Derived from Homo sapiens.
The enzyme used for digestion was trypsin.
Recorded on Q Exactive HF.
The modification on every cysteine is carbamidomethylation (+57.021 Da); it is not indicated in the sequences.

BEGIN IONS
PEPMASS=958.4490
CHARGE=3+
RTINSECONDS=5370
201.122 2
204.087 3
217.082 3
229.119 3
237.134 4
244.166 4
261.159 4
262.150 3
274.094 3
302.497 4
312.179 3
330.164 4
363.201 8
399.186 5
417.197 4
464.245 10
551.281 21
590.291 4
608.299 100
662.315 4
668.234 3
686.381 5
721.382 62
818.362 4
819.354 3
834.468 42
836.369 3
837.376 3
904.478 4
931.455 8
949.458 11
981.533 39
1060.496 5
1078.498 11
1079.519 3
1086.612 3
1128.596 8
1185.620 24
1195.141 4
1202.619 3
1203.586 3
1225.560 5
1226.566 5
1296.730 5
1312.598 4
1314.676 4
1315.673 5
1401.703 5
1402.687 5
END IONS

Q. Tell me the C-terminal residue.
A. Arginine, symbol R.

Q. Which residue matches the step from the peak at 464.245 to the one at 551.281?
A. The match is serine (S): gap 87.036, residue mass 87.032.

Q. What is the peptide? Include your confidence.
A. TDLSFGSQIEFSCSEGFFLIGSTTSR
How sure: confident

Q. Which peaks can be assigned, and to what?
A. y(6) (608.299); y(7) (721.382); y(8) (834.468); y(9) (981.533); y(11) (1185.620); y(5) (551.281); b(10) (1078.498); b(9) (949.458); y(4) (464.245); b(9)-H2O (931.455); y(10) (1128.596); y(3) (363.201); b(4)-H2O (399.186); b(11) isotope (1226.566); y(13) (1401.703); y(12) isotope (1315.673); b(11) (1225.560); b(10)-H2O (1060.496); y(12) (1314.676); b(4) (417.197); b(8)-H2O (818.362); y(6)-H2O (590.291); internal FL (261.159); b(12) (1312.598); b(3) (330.164); b(8) isotope (837.376); b(2) (217.082); y(2) (262.150); b(8) (836.369); b(8)-NH3 (819.354); internal DL (229.119); internal LS (201.122)

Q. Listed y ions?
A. y2, y3, y4, y5, y6, y7, y8, y9, y10, y11, y12 and y13.

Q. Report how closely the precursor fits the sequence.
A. Against the calculated m/z of 958.4481, the error is +0.9 ppm.

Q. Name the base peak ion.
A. The ion y(6) gives the peak at m/z 608.299; it corresponds to the last 6 residues (GSTTSR), charge 1+.

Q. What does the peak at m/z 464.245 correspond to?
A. The signal at m/z 464.245 corresponds to y(4), namely the last 4 residues (TTSR), charge 1+.